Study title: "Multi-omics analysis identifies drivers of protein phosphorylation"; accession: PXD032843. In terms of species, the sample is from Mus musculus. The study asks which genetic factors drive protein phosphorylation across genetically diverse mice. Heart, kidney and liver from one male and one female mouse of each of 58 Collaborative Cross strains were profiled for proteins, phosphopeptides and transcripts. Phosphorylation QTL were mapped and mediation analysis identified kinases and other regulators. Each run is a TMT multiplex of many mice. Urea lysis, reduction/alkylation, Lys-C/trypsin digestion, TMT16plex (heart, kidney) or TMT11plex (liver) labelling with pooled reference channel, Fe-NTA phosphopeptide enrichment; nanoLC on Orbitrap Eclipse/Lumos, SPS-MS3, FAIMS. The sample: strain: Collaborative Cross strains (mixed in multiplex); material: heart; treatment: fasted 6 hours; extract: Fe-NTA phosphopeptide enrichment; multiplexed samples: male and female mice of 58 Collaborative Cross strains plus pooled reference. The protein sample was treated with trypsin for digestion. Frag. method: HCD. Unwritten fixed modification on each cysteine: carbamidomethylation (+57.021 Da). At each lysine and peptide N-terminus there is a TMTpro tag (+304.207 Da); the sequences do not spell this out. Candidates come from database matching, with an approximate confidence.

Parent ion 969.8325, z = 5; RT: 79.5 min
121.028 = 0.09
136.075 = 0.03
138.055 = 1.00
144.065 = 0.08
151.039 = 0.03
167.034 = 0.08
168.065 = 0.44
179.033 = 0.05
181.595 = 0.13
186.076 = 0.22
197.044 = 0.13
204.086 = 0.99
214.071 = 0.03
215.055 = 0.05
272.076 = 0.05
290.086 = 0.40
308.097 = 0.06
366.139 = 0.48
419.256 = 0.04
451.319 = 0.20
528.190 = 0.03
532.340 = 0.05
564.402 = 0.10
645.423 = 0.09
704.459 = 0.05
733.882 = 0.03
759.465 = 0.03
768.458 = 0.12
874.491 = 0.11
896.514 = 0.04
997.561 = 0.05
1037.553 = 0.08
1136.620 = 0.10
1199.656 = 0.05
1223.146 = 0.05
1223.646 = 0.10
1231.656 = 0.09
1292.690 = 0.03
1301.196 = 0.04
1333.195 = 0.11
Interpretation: NLINDYVSNQTQGM[Oxidation]IK, glycosylated (about 2383 Da of glycan, composition uncertain)
Reliability: 90%
Lower-ranked matches: none
Ion assignments:
- 138.055: HexNAc fragment oxonium
- 204.086: HexNAc oxonium
- 366.139: HexHexNAc oxonium
- 168.065: HexNAc-2H2O oxonium
- 290.086: NeuGc-H2O oxonium
- 186.076: HexNAc-H2O oxonium
- 451.319: y1
- 768.458: y4
- 1333.195: Y1 2+
- 874.491: b5
- 564.402: y2
- 1223.646: b8
- 1136.620: b7
- 645.423: b3
- 1231.656: Y0 2+
- 144.065: HexNAc fragment oxonium
- 1037.553: b6
- 308.097: NeuGc oxonium
- 532.340: b2
- 997.561: y6
- 704.459: y4-CH4SO
- 419.256: b1
- 896.514: y5
- 136.075: imm. Y
- 528.190: Hex2HexNAc oxonium
- 759.465: b4